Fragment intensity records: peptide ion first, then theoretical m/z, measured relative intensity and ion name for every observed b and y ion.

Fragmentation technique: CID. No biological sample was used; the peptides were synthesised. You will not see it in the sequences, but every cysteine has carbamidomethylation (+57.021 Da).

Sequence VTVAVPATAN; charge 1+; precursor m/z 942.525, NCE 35
peak 305.146 I=8 <y3>
peak 371.229 I=10 <b4>
peak 376.183 I=1 <y4>
peak 470.297 I=40 <b5>
peak 473.235 I=999 <y5>
peak 567.350 I=8 <b6>
peak 572.304 I=71 <y6>
peak 638.387 I=33 <b7>
peak 643.341 I=42 <y7>
peak 739.435 I=78 <b8>
peak 742.409 I=22 <y8>
peak 810.472 I=254 <b9>
peak 843.457 I=2 <y9>

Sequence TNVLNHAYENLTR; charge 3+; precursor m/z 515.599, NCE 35
peak 175.119 I=7 <y1>
peak 195.129 I=1 <y3^2>
peak 216.098 I=146 <b2>
peak 252.150 I=8 <y4^2>
peak 276.167 I=40 <y2>
peak 315.166 I=72 <b3>
peak 316.672 I=12 <y5^2>
peak 340.180 I=9 <b6^2>
peak 375.698 I=17 <b7^2>
peak 389.251 I=24 <y3>
peak 398.203 I=9 <y6^2>
peak 428.250 I=11 <b4>
peak 433.722 I=12 <y7^2>
peak 457.230 I=17 <b8^2>
peak 502.251 I=35 <y8^2>
peak 503.294 I=88 <y4>
peak 521.751 I=2 <b9^2>
peak 542.293 I=7 <b5>
peak 559.273 I=244 <y9^2>
peak 578.773 I=12 <b10^2>
peak 615.815 I=671 <y10^2>
peak 632.336 I=71 <y5>
peak 635.315 I=18 <b11^2>
peak 665.349 I=999 <y11^2>
peak 679.352 I=8 <b6>
peak 685.839 I=4 <b12^2>
peak 722.371 I=82 <y12^2>
peak 750.389 I=7 <b7>
peak 795.400 I=43 <y6>
peak 866.437 I=16 <y7>
peak 913.453 I=5 <b8>
peak 1003.496 I=2 <y8>
peak 1042.495 I=2 <b9>
peak 1117.538 I=1 <y9>
peak 1156.538 I=1 <b10>
peak 1230.623 I=1 <y10>
peak 1269.622 I=1 <b11>

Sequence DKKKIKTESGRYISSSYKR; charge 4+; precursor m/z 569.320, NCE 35
peak 167.445 I=3 <b4^3>
peak 175.119 I=74 <y1>
peak 185.108 I=10 <y4^3>
peak 205.139 I=8 <b5^3>
peak 214.119 I=5 <y5^3>
peak 243.129 I=11 <y6^3>
peak 244.129 I=38 <b2>
peak 247.838 I=5 <b6^3>
peak 277.158 I=9 <y4^2>
peak 280.824 I=4 <y7^3>
peak 281.520 I=4 <b7^3>
peak 303.214 I=36 <y2>
peak 307.205 I=14 <b5^2>
peak 324.534 I=8 <b8^3>
peak 335.178 I=6 <y8^3>
peak 353.545 I=29 <b9^3>
peak 364.190 I=36 <y6^2>
peak 371.253 I=125 <b6^2>
peak 372.224 I=32 <b3>
peak 372.552 I=32 <b10^3>
peak 406.219 I=19 <y10^3>
peak 421.777 I=25 <b7^2>
peak 424.586 I=13 <b11^3>
peak 435.230 I=57 <y11^3>
peak 466.277 I=63 <y3>
peak 478.244 I=21 <y12^3>
peak 478.940 I=37 <b12^3>
peak 486.298 I=80 <b8^2>
peak 500.319 I=68 <b4>
peak 511.927 I=108 <y13^3>
peak 529.814 I=43 <b9^2>
peak 553.309 I=496 <y4>
peak 554.625 I=264 <y14^3>
peak 558.325 I=249 <b10^2>
peak 574.656 I=18 <b15^3>
peak 580.315 I=32 <y9^2>
peak 592.320 I=153 <y15^3>
peak 603.667 I=28 <b16^3>
peak 608.825 I=67 <y10^2>
peak 613.403 I=73 <b5>
peak 635.018 I=170 <y16^3>
peak 640.341 I=91 <y5>
peak 652.341 I=371 <y11^2>
peak 658.021 I=79 <b17^3>
peak 677.716 I=999 <y17^3>
peak 700.720 I=62 <b18^3>
peak 716.863 I=326 <y12^2>
peak 717.907 I=99 <b12^2>
peak 720.415 I=148 <y18^3>
peak 727.373 I=73 <y6>
peak 741.498 I=67 <b6>
peak 767.386 I=544 <y13^2>
peak 774.449 I=31 <b13^2>
peak 831.434 I=112 <y14^2>
peak 840.457 I=13 <y7>
peak 842.546 I=16 <b7>
peak 861.481 I=23 <b15^2>
peak 887.976 I=129 <y15^2>
peak 952.023 I=40 <y16^2>
peak 971.588 I=8 <b8>
peak 986.529 I=31 <b17^2>
peak 1003.521 I=13 <y8>
peak 1050.576 I=2 <b18^2>
peak 1058.620 I=1 <b9>
peak 1115.642 I=2 <b10>
peak 1271.743 I=1 <b11>
peak 1303.675 I=1 <y11>
peak 1721.954 I=1 <b15>

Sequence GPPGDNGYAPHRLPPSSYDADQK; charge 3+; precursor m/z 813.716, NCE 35
peak 252.134 I=5 <b3>
peak 275.171 I=64 <y2>
peak 288.635 I=6 <y5^2>
peak 309.156 I=24 <b4>
peak 370.167 I=14 <y6^2>
peak 390.198 I=7 <y3>
peak 413.682 I=14 <y7^2>
peak 424.183 I=68 <b5>
peak 457.199 I=46 <y8^2>
peak 461.235 I=93 <y4>
peak 532.233 I=31 <b11^2>
peak 538.226 I=46 <b6>
peak 554.251 I=299 <y10^2>
peak 576.262 I=42 <y5>
peak 595.247 I=74 <b7>
peak 610.284 I=78 <b12^2>
peak 666.826 I=375 <b13^2>
peak 688.844 I=124 <y12^2>
peak 715.352 I=190 <b14^2>
peak 739.326 I=206 <y6>
peak 757.373 I=325 <y13^2>
peak 758.310 I=557 <b8>
peak 763.879 I=57 <b15^2>
peak 829.348 I=73 <b9>
peak 841.418 I=66 <y15^2>
peak 913.390 I=41 <y8>
peak 926.400 I=62 <b10>
peak 932.442 I=11 <b18^2>
peak 989.956 I=91 <b19^2>
peak 1008.482 I=345 <y18^2>
peak 1010.443 I=130 <y9>
peak 1063.459 I=32 <b11>
peak 1065.996 I=52 <y19^2>
peak 1082.988 I=465 <b21^2>
peak 1094.506 I=158 <y20^2>
peak 1107.495 I=189 <y10>
peak 1143.033 I=999 <y21^2>
peak 1191.559 I=18 <y22^2>
peak 1219.560 I=5 <b12>
peak 1220.579 I=26 <y11>
peak 1332.644 I=69 <b13>

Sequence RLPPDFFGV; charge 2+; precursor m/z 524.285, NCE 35
peak 175.108 I=190 <y2>
peak 270.192 I=134 <b2>
peak 322.176 I=163 <y3>
peak 363.700 I=12 <b6^2>
peak 437.235 I=379 <b7^2>
peak 464.298 I=36 <b4>
peak 465.745 I=999 <b8^2>
peak 469.245 I=44 <y4>
peak 579.325 I=29 <b5>
peak 584.271 I=6 <y5>
peak 681.324 I=12 <y6>
peak 726.393 I=357 <b6>
peak 778.377 I=293 <y7>
peak 873.462 I=438 <b7>
peak 930.483 I=238 <b8>

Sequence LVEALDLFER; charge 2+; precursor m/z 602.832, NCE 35
peak 175.119 I=14 <y1>
peak 213.160 I=207 <b2>
peak 304.162 I=103 <y2>
peak 340.174 I=2 <y5^2>
peak 342.202 I=94 <b3>
peak 413.239 I=165 <b4>
peak 432.235 I=1 <y7^2>
peak 451.230 I=302 <y3>
peak 496.756 I=108 <y8^2>
peak 526.324 I=242 <b5>
peak 546.290 I=52 <y9^2>
peak 564.314 I=163 <y4>
peak 641.350 I=92 <b6>
peak 679.341 I=628 <y5>
peak 754.435 I=137 <b7>
peak 792.425 I=345 <y6>
peak 863.462 I=345 <y7>
peak 901.503 I=74 <b8>
peak 992.505 I=999 <y8>
peak 1030.546 I=51 <b9>
peak 1091.573 I=18 <y9>

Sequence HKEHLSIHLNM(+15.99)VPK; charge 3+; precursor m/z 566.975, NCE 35
peak 172.121 I=16 <y3^2>
peak 198.106 I=10 <b3^2>
peak 244.166 I=273 <y2>
peak 266.161 I=133 <b2>
peak 323.177 I=63 <b5^2>
peak 343.234 I=108 <y3>
peak 359.202 I=34 <y6^2>
peak 366.693 I=79 <b6^2>
peak 395.204 I=82 <b3>
peak 423.235 I=197 <b7^2>
peak 427.731 I=421 <y7^2>
peak 484.273 I=247 <y8^2>
peak 490.269 I=97 <y4>
peak 491.764 I=347 <b8^2>
peak 527.789 I=149 <y9^2>
peak 532.263 I=284 <b4>
peak 548.307 I=657 <b9^2>
peak 584.331 I=124 <y10^2>
peak 604.312 I=317 <y5>
peak 605.328 I=215 <b10^2>
peak 645.347 I=150 <b5>
peak 652.861 I=339 <y11^2>
peak 678.846 I=164 <b11^2>
peak 717.382 I=999 <y12^2>
peak 717.396 I=999 <y6>
peak 728.380 I=691 <b12^2>
peak 732.379 I=114 <b6>
peak 776.906 I=102 <b13^2>
peak 845.463 I=151 <b7>
peak 854.455 I=218 <y7>
peak 967.539 I=38 <y8>
peak 982.522 I=22 <b8>
peak 1054.571 I=17 <y9>
peak 1095.606 I=7 <b9>
peak 1167.655 I=16 <y10>
peak 1209.649 I=11 <b10>

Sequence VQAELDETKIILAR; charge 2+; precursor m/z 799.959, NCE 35
peak 228.134 I=65 <b2>
peak 246.156 I=30 <y2>
peak 299.171 I=73 <b3>
peak 359.240 I=104 <y3>
peak 428.214 I=57 <b4>
peak 472.300 I=230 <y8^2>
peak 472.324 I=230 <y4>
peak 541.298 I=75 <b5>
peak 564.301 I=25 <b10^2>
peak 585.408 I=305 <y5>
peak 586.356 I=262 <y10^2>
peak 650.877 I=134 <y11^2>
peak 656.325 I=135 <b6>
peak 677.385 I=52 <b12^2>
peak 686.396 I=999 <y12^2>
peak 713.503 I=197 <y6>
peak 750.425 I=171 <y13^2>
peak 785.368 I=67 <b7>
peak 814.551 I=247 <y7>
peak 886.415 I=37 <b8>
peak 943.594 I=296 <y8>
peak 1014.510 I=46 <b9>
peak 1058.620 I=659 <y9>
peak 1127.594 I=154 <b10>
peak 1171.704 I=507 <y10>
peak 1240.678 I=110 <b11>
peak 1300.747 I=178 <y11>
peak 1353.762 I=69 <b12>
peak 1371.784 I=408 <y12>
peak 1424.800 I=50 <b13>
peak 1499.843 I=2 <y13>

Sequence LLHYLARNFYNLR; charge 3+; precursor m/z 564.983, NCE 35
peak 175.119 I=49 <y1>
peak 182.621 I=9 <b3^2>
peak 227.175 I=41 <b2>
peak 264.152 I=4 <b4^2>
peak 283.158 I=8 <y4^2>
peak 288.203 I=41 <y2>
peak 356.213 I=35 <b6^2>
peak 356.692 I=35 <y5^2>
peak 364.234 I=200 <b3>
peak 402.246 I=41 <y3>
peak 413.714 I=36 <y6^2>
peak 434.264 I=105 <b7^2>
peak 491.285 I=138 <b8^2>
peak 491.764 I=138 <y7^2>
peak 527.283 I=556 <y8^2>
peak 527.298 I=556 <b4>
peak 565.309 I=6 <y4>
peak 583.825 I=263 <y9^2>
peak 640.382 I=46 <b5>
peak 646.351 I=59 <b10^2>
peak 665.357 I=999 <y10^2>
peak 703.372 I=54 <b11^2>
peak 711.419 I=32 <b6>
peak 712.378 I=26 <y5>
peak 733.886 I=874 <y11^2>
peak 759.914 I=24 <b12^2>
peak 790.428 I=56 <y12^2>
peak 826.421 I=36 <y6>
peak 867.520 I=67 <b7>
peak 981.563 I=40 <b8>
peak 982.522 I=46 <y7>
peak 1128.631 I=4 <b9>

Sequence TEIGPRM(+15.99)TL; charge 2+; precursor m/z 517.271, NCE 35
peak 231.098 I=580 <b2>
peak 233.150 I=23 <y2>
peak 317.173 I=19 <y5^2>
peak 327.682 I=6 <b6^2>
peak 344.182 I=225 <b3>
peak 345.684 I=34 <y6^2>
peak 380.185 I=9 <y3>
peak 401.200 I=100 <b7^2>
peak 401.203 I=100 <b4>
peak 402.226 I=999 <y7^2>
peak 451.724 I=264 <b8^2>
peak 466.747 I=17 <y8^2>
peak 498.256 I=1 <b5>
peak 536.286 I=7 <y4>
peak 633.339 I=217 <y5>
peak 654.357 I=20 <b6>
peak 690.360 I=843 <y6>
peak 801.392 I=38 <b7>
peak 803.444 I=525 <y7>
peak 902.440 I=15 <b8>
peak 932.487 I=1 <y8>

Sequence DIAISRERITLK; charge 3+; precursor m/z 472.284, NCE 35
peak 130.602 I=1 <y2^2>
peak 237.668 I=1 <y4^2>
peak 315.719 I=11 <y5^2>
peak 328.690 I=5 <b6^2>
peak 361.245 I=7 <y3>
peak 380.240 I=8 <y6^2>
peak 393.211 I=2 <b7^2>
peak 458.290 I=25 <y7^2>
peak 474.329 I=7 <y4>
peak 501.806 I=142 <y8^2>
peak 558.348 I=170 <y9^2>
peak 593.867 I=999 <y10^2>
peak 630.430 I=16 <y5>
peak 634.870 I=394 <b11^2>
peak 650.409 I=21 <y11^2>
peak 656.373 I=11 <b6>
peak 759.472 I=5 <y6>
peak 785.415 I=17 <b7>
peak 915.573 I=1 <y7>
peak 941.516 I=1 <b8>
peak 1002.605 I=1 <y8>
peak 1054.600 I=1 <b9>
peak 1115.690 I=1 <y9>
peak 1155.648 I=1 <b10>

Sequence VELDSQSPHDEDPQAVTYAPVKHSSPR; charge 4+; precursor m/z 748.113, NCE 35
peak 229.118 I=22 <b2>
peak 272.172 I=6 <y2>
peak 292.151 I=3 <y5^2>
peak 303.175 I=1 <y8^3>
peak 326.854 I=1 <y9^3>
peak 342.202 I=9 <b3>
peak 356.198 I=1 <y6^2>
peak 359.204 I=1 <y3>
peak 381.209 I=1 <y10^3>
peak 414.891 I=2 <y11^3>
peak 446.236 I=2 <y4>
peak 454.259 I=4 <y8^2>
peak 457.229 I=5 <b4>
peak 489.778 I=3 <y9^2>
peak 497.235 I=2 <b9^2>
peak 514.279 I=3 <y14^3>
peak 544.261 I=6 <b5>
peak 546.630 I=34 <y15^3>
peak 571.309 I=3 <y10^2>
peak 583.295 I=5 <y5>
peak 619.270 I=3 <b11^2>
peak 621.833 I=11 <y11^2>
peak 666.329 I=3 <y18^3>
peak 671.367 I=14 <y12^2>
peak 672.320 I=12 <b6>
peak 676.784 I=13 <b12^2>
peak 706.886 I=13 <y13^2>
peak 712.015 I=26 <y19^3>
peak 725.310 I=3 <b13^2>
peak 759.352 I=2 <b7>
peak 770.915 I=3 <y14^2>
peak 773.377 I=21 <y21^3>
peak 789.339 I=6 <b14^2>
peak 803.052 I=2 <b22^3>
peak 810.458 I=9 <y7>
peak 816.063 I=18 <y22^3>
peak 819.442 I=29 <y15^2>
peak 824.858 I=5 <b15^2>
peak 845.074 I=87 <y23^3>
peak 856.405 I=3 <b8>
peak 874.392 I=5 <b16^2>
peak 877.749 I=12 <b24^3>
peak 883.416 I=219 <y24^3>
peak 907.511 I=8 <y8>
peak 921.111 I=999 <y25^3>
peak 924.916 I=1 <b17^2>
peak 939.110 I=3 <b26^3>
peak 941.476 I=5 <y17^2>
peak 964.125 I=78 <y26^3>
peak 978.548 I=2 <y9>
peak 993.464 I=4 <b9>
peak 998.990 I=3 <y18^2>
peak 1006.448 I=4 <b18^2>
peak 1067.519 I=3 <y19^2>
peak 1090.493 I=2 <b20^2>
peak 1108.491 I=1 <b10>
peak 1116.046 I=9 <y20^2>
peak 1140.027 I=2 <b21^2>
peak 1141.611 I=4 <y10>
peak 1159.562 I=2 <y21^2>
peak 1204.074 I=1 <b22^2>
peak 1223.591 I=9 <y22^2>
peak 1242.659 I=1 <y11>
peak 1267.107 I=1 <y23^2>
peak 1272.604 I=1 <b23^2>
peak 1341.727 I=1 <y12>
peak 1352.560 I=4 <b12>
peak 1381.162 I=1 <y25^2>
peak 1408.162 I=1 <b26^2>
peak 1449.613 I=1 <b13>
peak 1637.876 I=1 <y15>